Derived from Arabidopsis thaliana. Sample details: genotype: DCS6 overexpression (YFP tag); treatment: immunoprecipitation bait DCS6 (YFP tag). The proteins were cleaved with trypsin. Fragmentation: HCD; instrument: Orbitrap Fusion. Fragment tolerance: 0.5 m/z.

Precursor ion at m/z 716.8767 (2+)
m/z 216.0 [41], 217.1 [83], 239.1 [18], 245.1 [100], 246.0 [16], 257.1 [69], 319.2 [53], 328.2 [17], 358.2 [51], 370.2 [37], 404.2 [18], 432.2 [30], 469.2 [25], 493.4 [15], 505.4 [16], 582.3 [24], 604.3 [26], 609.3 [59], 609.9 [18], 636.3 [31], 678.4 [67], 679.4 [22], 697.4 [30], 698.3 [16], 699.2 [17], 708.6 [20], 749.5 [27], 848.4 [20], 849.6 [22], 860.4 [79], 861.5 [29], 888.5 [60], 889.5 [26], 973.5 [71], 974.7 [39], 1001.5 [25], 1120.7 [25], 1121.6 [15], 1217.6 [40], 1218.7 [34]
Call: NTPFLYDLVITH [99%]
Modified residues: none; Error: -0.7 ppm; Matched intensity: 49%; Bond coverage: 9 of 11; From protein: Histone-binding protein MSI1 (MSI1, O22467); Order not shown by the fragments: N1-T2, T11-H12
Peak annotations:
ion	m/z
b2	216.0
y2-H2O	239.1
y2	257.1
y3	370.2
a4	432.2
y4	469.2
y5	582.3
y10 2+	609.3
y6	697.4
y6 13C	698.3
precursor-NH3 2+	708.6
y7	860.4
y7 13C	861.5
y8	973.5
y8 13C	974.7
y9	1120.7
y9 13C	1121.6
y10	1217.6
y10 13C	1218.7